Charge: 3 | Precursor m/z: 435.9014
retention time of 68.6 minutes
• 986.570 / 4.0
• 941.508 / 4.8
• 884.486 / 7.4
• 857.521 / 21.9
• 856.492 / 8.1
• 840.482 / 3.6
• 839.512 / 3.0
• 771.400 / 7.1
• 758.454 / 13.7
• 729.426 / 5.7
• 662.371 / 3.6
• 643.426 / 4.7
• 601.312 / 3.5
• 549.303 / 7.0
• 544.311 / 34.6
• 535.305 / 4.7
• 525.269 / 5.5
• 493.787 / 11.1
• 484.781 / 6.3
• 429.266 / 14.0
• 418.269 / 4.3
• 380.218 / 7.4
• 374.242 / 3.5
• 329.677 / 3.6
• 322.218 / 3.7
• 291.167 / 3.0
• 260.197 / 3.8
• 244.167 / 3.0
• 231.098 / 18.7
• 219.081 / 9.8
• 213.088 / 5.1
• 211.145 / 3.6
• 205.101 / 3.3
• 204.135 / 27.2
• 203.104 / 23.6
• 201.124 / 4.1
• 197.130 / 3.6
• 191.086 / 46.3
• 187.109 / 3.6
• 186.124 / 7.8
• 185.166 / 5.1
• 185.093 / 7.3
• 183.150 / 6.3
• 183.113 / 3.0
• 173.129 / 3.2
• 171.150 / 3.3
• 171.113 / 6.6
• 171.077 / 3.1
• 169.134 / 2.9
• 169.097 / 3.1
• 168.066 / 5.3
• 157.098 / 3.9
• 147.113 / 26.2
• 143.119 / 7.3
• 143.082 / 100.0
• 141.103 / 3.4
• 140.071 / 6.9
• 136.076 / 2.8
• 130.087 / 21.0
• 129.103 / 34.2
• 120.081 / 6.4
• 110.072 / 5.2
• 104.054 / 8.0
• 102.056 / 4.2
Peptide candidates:
  SMTEVDRLGIGK (almost certain)
PTMs: none; Calculated mass: 1304.6758 Da; Precursor mass error: +5.0 ppm; Explained intensity: 59%; Cleavages seen: 9 of 11; Organism: Homo sapiens; Precursor neutral mass: 1304.682 Da
Peak labels:
ion	m/z
a2	191.086
y10²⁺	544.311
y1-H2O	129.103
y2	204.135
y1	147.113
int TE-CO	203.104
y8	857.521
y1-NH3	130.087
int TE	231.098
y8²⁺	429.266
y7	758.454
y9²⁺	493.787
b2	219.081
immonium M	104.054
y2-H2O	186.124
int LG-CO	143.119
int LG	171.113
y9-H2O²⁺	484.781
int TE-H2O	213.088
y10-H2O²⁺	535.305
y6	643.426
immonium E	102.056
y9	986.570
y6²⁺	322.218
y2-NH3	187.109
y4	374.242
y5²⁺	244.167
y8-H2O	839.512

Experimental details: The sample under study is from Homo sapiens. Sample details: method: Q Exactive, LC-MS/MS. MS/MS fragmentation: HCD.